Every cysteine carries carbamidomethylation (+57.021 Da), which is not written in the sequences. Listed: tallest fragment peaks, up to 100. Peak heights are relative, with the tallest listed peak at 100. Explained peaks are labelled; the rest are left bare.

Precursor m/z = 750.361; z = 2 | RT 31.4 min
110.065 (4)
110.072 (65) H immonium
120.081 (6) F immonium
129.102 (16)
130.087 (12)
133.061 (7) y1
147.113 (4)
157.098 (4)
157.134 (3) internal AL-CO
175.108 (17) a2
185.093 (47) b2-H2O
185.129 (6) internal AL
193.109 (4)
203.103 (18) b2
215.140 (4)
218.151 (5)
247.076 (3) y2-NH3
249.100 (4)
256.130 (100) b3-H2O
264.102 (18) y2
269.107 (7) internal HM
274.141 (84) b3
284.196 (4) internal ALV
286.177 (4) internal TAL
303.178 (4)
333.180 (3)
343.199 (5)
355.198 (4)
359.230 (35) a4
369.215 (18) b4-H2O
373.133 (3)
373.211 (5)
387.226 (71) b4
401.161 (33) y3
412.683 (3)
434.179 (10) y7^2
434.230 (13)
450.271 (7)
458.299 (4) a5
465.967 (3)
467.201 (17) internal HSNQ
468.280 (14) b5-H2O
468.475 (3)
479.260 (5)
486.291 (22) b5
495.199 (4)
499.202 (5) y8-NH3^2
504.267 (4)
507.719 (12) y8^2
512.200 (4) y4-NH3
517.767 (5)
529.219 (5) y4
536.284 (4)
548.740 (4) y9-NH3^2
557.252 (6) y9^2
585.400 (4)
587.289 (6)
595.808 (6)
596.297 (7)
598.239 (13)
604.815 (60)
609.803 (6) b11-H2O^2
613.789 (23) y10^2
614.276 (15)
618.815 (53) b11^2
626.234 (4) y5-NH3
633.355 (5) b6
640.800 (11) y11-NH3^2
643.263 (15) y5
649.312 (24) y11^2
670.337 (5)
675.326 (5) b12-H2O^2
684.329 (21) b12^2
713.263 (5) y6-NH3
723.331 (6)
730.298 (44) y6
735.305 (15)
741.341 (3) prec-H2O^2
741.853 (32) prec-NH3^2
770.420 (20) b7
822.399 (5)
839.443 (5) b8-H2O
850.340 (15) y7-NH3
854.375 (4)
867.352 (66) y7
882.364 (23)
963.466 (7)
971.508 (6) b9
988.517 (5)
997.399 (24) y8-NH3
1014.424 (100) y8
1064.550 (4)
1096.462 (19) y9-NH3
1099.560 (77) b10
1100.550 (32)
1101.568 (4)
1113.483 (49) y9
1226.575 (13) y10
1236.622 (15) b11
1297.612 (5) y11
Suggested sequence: TTALVFHSNQHMN
Reliability: 0.99
Modified residues: none; Formula: C64H98N20O20S; Monoisotopic mass: 1498.6987 Da; Backbone bonds with an ion: 11 of 12; From protein: Inhibitory synaptic factor 2A (INSYN2A, Q6ZSG2); Order not fixed by the main ion series: none

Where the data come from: The material is from Homo sapiens. Precursors were fragmented using HCD.